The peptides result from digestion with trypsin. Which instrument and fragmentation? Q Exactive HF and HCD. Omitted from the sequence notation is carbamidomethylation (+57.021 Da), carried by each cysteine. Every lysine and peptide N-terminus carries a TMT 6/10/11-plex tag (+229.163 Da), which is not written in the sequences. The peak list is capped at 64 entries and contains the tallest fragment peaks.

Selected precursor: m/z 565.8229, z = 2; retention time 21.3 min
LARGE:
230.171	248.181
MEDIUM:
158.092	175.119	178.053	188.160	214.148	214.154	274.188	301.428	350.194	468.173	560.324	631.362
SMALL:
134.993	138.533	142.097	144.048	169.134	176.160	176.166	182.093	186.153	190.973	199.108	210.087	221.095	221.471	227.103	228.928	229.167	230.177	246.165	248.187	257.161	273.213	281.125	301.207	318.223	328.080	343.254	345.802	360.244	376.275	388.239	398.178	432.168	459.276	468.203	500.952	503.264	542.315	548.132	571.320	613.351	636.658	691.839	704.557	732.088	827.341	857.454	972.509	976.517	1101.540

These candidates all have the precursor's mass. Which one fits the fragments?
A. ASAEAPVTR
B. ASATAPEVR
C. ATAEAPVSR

Option B: ASATAPEVR. Matching the b and y ions to the spectrum gives 4 for A, 9 for B and 2 for C.

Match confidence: near certain, 99%
Ion assignments: 158.092 (y1-NH3), 175.119 (y1), 230.171 (whole tag), 257.161 (y2-NH3), 273.213 (a1), 274.188 (y2), 301.207 (b1), 360.244 (a2), 388.239 (b2), 459.276 (b3), 542.315 (b4-H2O), 560.324 (b4), 571.320 (y5), 613.351 (b5-H2O), 631.362 (b5), 857.454 (b7)